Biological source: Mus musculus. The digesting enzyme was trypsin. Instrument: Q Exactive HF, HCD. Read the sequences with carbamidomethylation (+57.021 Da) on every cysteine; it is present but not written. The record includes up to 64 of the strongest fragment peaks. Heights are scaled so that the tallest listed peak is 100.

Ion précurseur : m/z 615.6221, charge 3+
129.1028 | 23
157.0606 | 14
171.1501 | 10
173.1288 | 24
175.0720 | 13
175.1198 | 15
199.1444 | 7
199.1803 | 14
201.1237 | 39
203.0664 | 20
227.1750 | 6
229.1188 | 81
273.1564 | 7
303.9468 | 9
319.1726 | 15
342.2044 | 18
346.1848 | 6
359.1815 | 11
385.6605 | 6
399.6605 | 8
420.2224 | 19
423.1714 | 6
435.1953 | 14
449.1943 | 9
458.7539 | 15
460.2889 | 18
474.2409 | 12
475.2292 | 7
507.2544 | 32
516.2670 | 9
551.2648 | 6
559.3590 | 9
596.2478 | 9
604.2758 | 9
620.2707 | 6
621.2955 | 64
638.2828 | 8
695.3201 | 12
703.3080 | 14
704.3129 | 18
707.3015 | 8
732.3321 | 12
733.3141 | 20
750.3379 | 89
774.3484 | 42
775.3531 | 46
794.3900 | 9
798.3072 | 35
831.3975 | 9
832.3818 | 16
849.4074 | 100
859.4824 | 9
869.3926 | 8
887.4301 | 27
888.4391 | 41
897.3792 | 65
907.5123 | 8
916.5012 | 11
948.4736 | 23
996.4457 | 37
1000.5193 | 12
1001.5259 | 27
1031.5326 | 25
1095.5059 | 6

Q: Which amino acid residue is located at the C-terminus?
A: Arginine, R.

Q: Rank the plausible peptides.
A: SDSGKYCVVVENSTGSR [99%]

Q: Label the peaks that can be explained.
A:
y1 175.1198
y3 319.1726
y4 420.2224
y5 507.2544
y6 621.2955
y7 750.3379
y8 849.4074
y9 948.4736
b2 203.0664
b6 638.2828
b7 798.3072
b7++ 399.6605
b8 897.3792
b8++ 449.1943
b9 996.4457
b10 1095.5059
y6-NH3 604.2758
y7-H2O 732.3321
y7-NH3 733.3141
y8-H2O 831.3975
y8-NH3 832.3818
b6-H2O 620.2707
b13-H2O++ 704.3129
a2 175.0720
int VV-CO 171.1501
int VV 199.1444
int SGK 273.1564
int YCV 423.1714
int KYCV 551.2648
Looks chimeric with: VEIIANDQGNR, charge 2, m/z 614.82; its peaks: b2 229.1188, b3 342.2044, y3 346.1848, y4 474.2409, y6 703.3080, y7 774.3484, y8 887.4301, y9 1000.5193